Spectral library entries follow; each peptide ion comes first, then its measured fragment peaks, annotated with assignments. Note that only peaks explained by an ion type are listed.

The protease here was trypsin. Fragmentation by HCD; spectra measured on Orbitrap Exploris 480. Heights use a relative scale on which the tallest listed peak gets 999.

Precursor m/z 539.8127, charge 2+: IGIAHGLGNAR
110.072	185	immonium H
143.119	40	a2
158.094	14	y1-NH3
171.114	93	b2
175.120	64	y1
181.109	34	int AH-CO
195.088	20	int HG
209.104	99	int AH
229.131	12	y2-NH3
242.151	46	int GIA
246.156	13	y2
266.126	18	int AHG
284.198	151	b3
322.188	17	int IAH
327.241	41	a4
355.234	37	b4
362.698	624	y7^2+
379.210	64	int GIAH
398.216	399	y8^2+
417.223	144	y4
454.759	136	y9^2+
464.301	136	a5
483.270	485	y10^2+
492.295	125	b5
530.307	109	y5
549.318	62	b6
570.304	24	y6-NH3
587.329	999	y6
662.400	24	b7
707.363	38	y7-NH3
724.388	661	y7
778.399	13	y8-NH3
795.426	428	y8
833.470	12	b9
904.506	20	b10
908.511	35	y9
965.527	77	y10
Est. probability: 0.99